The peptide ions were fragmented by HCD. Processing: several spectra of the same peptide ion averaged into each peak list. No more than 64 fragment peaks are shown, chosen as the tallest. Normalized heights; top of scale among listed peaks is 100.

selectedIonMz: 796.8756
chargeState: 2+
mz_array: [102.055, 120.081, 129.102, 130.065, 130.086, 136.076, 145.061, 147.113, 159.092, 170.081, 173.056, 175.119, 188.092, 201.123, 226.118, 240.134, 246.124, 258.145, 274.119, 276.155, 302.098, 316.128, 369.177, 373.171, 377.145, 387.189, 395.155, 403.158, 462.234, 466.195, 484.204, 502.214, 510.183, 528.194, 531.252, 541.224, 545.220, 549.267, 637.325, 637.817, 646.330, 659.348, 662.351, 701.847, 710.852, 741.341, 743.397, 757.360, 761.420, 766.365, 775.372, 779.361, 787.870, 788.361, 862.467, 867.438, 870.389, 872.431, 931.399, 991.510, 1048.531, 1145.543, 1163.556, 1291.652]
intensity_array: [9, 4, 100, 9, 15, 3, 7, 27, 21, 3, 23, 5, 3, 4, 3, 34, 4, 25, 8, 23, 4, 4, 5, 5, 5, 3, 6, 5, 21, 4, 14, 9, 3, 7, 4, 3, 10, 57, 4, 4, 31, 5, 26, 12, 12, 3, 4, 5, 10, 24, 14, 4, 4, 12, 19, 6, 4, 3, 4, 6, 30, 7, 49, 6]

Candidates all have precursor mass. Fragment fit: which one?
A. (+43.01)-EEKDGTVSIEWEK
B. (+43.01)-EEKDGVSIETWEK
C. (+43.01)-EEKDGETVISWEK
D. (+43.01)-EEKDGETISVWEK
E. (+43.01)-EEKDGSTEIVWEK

C ((+43.01)-EEKDGETVISWEK).

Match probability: 0.99
Fragment assignments: y1 147.11 | y2 276.16 | y3 462.23 | y4 549.27 | y5 662.35 | y6 761.42 | y7 862.47 | y8 991.51 | y9 1048.53 | y10 1163.56 | y11 1291.65 | y11^2 646.33 | y12^2 710.85 | b1 173.06 | b2 302.10 | b4 545.22 | b8 931.40 | y1-18 129.10 | y1-17 130.09 | y2-18 258.15 | y4-18 531.25 | y10-18 1145.54 | y11-18^2 637.33 | y11-17^2 637.82 | y12-18^2 701.85 | b4-17 528.19 | a1 145.06 | precursor-18^2 787.87 | precursor-17^2 788.36 | int. TV 201.12 | int. SW-28 246.12 | int. SW 274.12 | int. WE 316.13 | int. EKD 373.17 | int. GETV 387.19 | int. SWE 403.16 | imm E 102.06 | imm W 159.09